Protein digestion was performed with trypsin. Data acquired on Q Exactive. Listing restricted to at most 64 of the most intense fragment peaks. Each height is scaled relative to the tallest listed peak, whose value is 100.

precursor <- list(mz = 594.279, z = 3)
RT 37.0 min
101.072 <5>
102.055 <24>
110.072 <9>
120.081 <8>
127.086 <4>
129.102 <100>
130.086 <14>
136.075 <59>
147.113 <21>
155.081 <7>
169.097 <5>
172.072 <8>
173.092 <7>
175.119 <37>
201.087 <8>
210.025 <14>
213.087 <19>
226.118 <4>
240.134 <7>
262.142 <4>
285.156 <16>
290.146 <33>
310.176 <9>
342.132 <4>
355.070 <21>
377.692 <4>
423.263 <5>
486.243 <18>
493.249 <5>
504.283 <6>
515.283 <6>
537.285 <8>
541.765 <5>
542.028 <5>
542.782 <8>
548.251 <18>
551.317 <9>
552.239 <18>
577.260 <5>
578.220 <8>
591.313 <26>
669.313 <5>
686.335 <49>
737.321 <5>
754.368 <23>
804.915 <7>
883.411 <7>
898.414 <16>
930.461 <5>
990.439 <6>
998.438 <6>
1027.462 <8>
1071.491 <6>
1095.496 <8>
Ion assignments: 147.113 [y1], 262.142 [y2], 504.283 [y4], 591.313 [y5], 754.368 [y6], 377.692 [y6 2+], 883.411 [y7], 998.438 [y8], 1095.496 [y9], 548.251 [y9 2+], 686.335 [b6], 898.414 [b8], 1027.462 [b9], 129.102 [y1-H2O], 130.086 [y1-NH3], 669.313 [b6-NH3], 342.132 [internal EDP], 102.055 [Imm-E], 136.075 [Imm-Y]
Best candidate: KLAEEDPDEYSNKDK
How sure: 0.99
Elemental formula: C75H117N19O31; Intensity explained: 53%; Backbone bonds with an ion: 8 of 14; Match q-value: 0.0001; Neutral mass: 1779.815 Da